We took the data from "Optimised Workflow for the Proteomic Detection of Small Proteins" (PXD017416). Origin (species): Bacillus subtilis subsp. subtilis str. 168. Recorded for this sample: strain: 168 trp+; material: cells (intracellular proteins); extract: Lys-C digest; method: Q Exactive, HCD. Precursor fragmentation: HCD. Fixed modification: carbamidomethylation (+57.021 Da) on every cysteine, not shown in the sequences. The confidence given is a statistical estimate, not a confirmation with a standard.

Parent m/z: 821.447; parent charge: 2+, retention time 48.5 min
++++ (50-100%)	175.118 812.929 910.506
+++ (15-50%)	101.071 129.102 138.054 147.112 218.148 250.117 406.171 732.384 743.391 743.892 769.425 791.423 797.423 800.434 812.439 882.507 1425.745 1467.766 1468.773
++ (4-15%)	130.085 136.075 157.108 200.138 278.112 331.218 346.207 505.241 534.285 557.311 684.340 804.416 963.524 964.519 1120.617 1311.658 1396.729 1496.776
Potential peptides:
1. ARAAAENIIPTSTGAAK: probable
Modified residues: none
Chemical formula: C69H120N22O24
Calculated monoisotopic mass: 1640.8846 Da
Intensity explained: 46%
Cleavages seen: 7 of 16
Protein: Glyceraldehyde-3-phosphate dehydrogenase 1 (gapA, P09124)
Location: 198-214
Protein's organism: Bacillus subtilis
Order not fixed by the main ion series: A1-N7, P10-T11, S12-T13, G14-A15
Fragment ions: {"y1-H2O+": 129.102, "y1-NH3+": 130.085, "y1+": 147.112, "y2-H2O+": 200.138, "y2+": 218.148, "y4+": 346.207, "y6+": 534.285, "b7+": 684.340, "y8+": 732.384, "a8+": 769.425, "b8+": 797.423, "precursor-H2O++": 812.439, "precursor-NH3++": 812.929, "a9+": 882.507, "b9+": 910.506, "y15-H2O+": 1396.729}